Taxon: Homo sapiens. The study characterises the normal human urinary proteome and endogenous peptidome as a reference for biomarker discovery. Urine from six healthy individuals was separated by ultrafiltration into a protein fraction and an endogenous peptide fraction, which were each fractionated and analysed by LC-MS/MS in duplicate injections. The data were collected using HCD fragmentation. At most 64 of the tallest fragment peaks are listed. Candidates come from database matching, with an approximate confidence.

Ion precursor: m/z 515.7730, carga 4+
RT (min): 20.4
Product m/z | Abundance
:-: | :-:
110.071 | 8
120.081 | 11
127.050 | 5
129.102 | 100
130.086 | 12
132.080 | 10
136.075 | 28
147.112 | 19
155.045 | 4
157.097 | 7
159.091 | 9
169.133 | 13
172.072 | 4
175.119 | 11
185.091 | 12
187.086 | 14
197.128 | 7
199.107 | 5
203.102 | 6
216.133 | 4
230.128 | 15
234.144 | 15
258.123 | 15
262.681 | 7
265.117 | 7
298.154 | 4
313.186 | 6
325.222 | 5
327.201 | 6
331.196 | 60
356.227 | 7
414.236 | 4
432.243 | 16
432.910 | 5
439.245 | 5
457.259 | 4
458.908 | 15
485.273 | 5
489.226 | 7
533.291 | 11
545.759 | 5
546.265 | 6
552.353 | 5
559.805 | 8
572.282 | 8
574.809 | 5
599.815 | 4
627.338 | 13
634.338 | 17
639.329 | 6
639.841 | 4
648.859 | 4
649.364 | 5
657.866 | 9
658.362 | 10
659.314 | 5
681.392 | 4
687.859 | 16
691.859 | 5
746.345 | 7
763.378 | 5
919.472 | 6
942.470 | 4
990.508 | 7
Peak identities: y1 147.112; y2 234.144; y3 331.196; y4 432.243; y5 533.291; y6 634.338; y7 763.378; y9 919.472; y10 990.508; y11(2+) 559.805; y13(2+) 657.866; b2 258.123; b4 457.259; b5 572.282; b6 659.314; b7 746.345; b9 942.470; b12(2+) 599.815; y1-18 129.102; y1-17 130.086; y2-18 216.133; y3-18 313.186; y3-18(2+) 157.097; y4-18 414.236; y13-18(2+) 648.859; b4-18 439.245; a2 230.128; int. PV-28 169.133; int. SP 185.091; int. PV 197.128; int. TP 199.107; int. TT 203.102; int. PVK 325.222; int. VKAG 356.227; int. PVKAGV 552.353; immonium W 159.091; y13-18(2+) isotope 649.364; y13(2+) isotope 658.362
Proposed peptides:
1. AWKADSSPVKAGVETTTPSK (0.99)
Share of listed intensity explained: 68% | Bonds covered: 16 of 19